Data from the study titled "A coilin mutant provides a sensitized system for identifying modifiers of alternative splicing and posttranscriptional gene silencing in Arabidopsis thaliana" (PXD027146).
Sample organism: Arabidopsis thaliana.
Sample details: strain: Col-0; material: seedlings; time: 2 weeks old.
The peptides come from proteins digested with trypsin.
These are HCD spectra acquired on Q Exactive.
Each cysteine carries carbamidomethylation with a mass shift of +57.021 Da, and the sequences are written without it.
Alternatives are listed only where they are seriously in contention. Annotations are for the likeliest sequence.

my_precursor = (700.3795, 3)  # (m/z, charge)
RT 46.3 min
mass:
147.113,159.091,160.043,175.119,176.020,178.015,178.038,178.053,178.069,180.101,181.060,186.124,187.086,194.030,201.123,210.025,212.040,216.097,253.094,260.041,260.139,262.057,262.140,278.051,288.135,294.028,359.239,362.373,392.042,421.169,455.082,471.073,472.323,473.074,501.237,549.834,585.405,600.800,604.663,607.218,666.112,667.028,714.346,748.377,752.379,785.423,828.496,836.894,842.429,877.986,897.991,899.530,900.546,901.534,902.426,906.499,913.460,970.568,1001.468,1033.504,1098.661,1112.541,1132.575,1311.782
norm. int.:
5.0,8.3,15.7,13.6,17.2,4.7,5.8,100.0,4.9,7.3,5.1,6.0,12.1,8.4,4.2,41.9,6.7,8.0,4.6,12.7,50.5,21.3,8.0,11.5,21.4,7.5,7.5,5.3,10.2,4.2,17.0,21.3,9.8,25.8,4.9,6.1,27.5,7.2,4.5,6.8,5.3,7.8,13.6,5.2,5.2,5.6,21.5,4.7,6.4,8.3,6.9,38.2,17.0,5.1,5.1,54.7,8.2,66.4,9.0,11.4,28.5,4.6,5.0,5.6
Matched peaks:
* 159.091 = immonium W
* 175.119 = y1
* 186.124 = int(GK)
* 260.139 = a2
* 288.135 = b2
* 359.239 = y3
* 472.323 = y4
* 501.237 = b9²⁺
* 549.834 = y10²⁺
* 585.405 = y5
* 600.800 = b11²⁺
* 785.423 = y14²⁺
* 828.496 = y7
* 877.986 = y16²⁺
* 897.991 = y17-NH3²⁺
* 899.530 = y8
* 906.499 = y17²⁺
* 970.568 = y9
* 1001.468 = b9
* 1098.661 = y10
* 1112.541 = b10-NH3
* 1311.782 = y12
Leading candidate: TWGGKEENVKAAQDILLAR (prob. 0.99)
Molecular formula: C92H151N27O29
Calculated mass: 2098.1171 Da
Mass error: -0.2 ppm
Matched intensity: 45%
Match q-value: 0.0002
Source protein: Fructose-bisphosphate aldolase 1, chloroplastic (FBA1, Q9SJU4)
Protein's organism: Arabidopsis thaliana
Order not shown by the fragments: T1-W2, G4-K5, N8-V9, Q13-D14, L17-A18